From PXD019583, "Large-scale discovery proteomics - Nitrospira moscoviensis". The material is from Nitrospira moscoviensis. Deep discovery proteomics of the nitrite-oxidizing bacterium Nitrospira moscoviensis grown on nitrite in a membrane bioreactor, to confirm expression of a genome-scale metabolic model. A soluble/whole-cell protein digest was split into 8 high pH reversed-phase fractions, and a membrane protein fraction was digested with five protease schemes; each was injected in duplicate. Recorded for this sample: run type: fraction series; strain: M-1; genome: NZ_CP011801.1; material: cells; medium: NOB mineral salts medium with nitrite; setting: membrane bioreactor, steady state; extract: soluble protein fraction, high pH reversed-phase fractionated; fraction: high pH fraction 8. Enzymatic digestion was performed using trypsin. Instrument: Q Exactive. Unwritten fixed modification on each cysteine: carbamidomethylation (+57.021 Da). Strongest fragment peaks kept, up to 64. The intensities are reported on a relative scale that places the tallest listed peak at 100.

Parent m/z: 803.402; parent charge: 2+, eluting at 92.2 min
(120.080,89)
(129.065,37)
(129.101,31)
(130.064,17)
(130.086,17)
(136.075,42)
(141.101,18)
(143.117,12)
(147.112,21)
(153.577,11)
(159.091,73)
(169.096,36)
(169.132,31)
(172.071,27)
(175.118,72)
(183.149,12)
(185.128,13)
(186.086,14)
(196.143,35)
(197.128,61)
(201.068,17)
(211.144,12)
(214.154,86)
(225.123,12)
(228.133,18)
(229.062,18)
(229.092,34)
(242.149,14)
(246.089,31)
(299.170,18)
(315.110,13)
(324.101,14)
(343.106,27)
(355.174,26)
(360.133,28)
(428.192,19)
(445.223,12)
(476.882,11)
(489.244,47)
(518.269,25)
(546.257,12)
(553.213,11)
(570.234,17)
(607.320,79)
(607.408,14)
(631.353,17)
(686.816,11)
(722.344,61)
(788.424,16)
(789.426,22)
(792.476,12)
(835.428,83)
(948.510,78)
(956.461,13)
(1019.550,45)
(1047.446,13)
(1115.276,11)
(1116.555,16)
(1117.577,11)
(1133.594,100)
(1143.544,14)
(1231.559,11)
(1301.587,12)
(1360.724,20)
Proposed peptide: MNGGINALLDTW(+31.99)IR
Chance of being right: 0.85
PTMs: dioxidation on W12 | Calculated mass: 1604.7981 Da | Neutral mass: 1604.789 Da
Peaks accounted for: 159.091 = immonium W | 172.071 = int. NG | 175.118 = y1 | 185.128 = int. AL | 186.086 = int. NA | 228.133 = int. IN | 229.062 = b2-NH3 | 229.092 = int. NGG | 246.089 = b2 | 299.170 = int. INA | 343.106 = b4-NH3 | 360.133 = b4 | 489.244 = y3-NH3 | 570.234 = b6-NH3 | 607.320 = y4 | 722.344 = y5 | 835.428 = y6 | 948.510 = y7 | 1019.550 = y8 | 1116.555 = y9-NH3 | 1133.594 = y9 | 1301.587 = b12-NH3 | 1360.724 = y12